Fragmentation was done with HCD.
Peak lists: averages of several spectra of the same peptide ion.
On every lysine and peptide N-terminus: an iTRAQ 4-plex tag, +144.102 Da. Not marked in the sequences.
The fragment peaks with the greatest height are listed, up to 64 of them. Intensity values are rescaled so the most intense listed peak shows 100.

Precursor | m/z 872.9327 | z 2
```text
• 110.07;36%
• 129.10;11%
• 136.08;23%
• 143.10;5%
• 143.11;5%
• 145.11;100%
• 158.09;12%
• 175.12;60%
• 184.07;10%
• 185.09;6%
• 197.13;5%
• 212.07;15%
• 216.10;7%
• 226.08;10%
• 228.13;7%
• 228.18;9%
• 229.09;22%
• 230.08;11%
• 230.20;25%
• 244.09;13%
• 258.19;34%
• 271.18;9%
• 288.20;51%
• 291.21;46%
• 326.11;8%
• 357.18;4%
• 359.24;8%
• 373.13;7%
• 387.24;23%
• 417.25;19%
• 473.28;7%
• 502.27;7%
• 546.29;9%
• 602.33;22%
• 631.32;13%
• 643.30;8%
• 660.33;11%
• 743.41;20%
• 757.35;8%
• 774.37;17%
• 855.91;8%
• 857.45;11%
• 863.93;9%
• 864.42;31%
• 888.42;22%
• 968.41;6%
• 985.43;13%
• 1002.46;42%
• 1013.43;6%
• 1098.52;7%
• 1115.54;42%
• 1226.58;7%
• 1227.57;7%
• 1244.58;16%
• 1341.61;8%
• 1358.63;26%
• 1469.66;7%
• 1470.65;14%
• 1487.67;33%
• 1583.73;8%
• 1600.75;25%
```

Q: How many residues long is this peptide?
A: It contains 13 residues.

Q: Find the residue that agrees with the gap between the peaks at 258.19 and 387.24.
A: The gap amounts to 129.05; the matching residue is glutamate (E) at residue mass 129.04.

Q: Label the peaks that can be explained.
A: 175.12 is y1 +R | 288.20 is y2 +L | 417.25 is y3 +E | 546.29 is y4 +E | 660.33 is y5 +N | 774.37 is y6 +N | 888.42 is y7 +N | 1002.46 is y8 +N | 1115.54 is y9 +L | 1244.58 is y10 +E | 1358.63 is y11 +N | 1487.67 is y12 +E | 258.19 is b1 +I | 387.24 is b2 +E | 743.41 is b5 +NEL | 857.45 is b6 +N | 158.09 is y1-NH3 | 271.18 is y2-NH3 | 643.30 is y5-NH3 | 757.35 is y6-NH3 | 985.43 is y8-NH3 | 1098.52 is y9-NH3 | 1226.58 is y10-H2O | 1227.57 is y10-NH3 | 1341.61 is y11-NH3 | 1469.66 is y12-H2O | 1470.65 is y12-NH3 | 230.20 is a1 | 359.24 is a2 | 473.28 is a3 | 863.93 is parent-H2O^2 | 864.42 is parent-NH3^2 | 216.10 is internal-EN-CO | 226.08 is internal-EN-H2O | 228.13 is internal-LN | 229.09 is internal-NN | 244.09 is internal-EN | 357.18 is internal-NEL | 373.13 is internal-ENE | 145.11 is whole tag

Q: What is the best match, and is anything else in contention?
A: IENELNNNNEELR
Confidence in the match: confident
Close rivals: none close

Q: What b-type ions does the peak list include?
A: b1, b2, b5 and b6.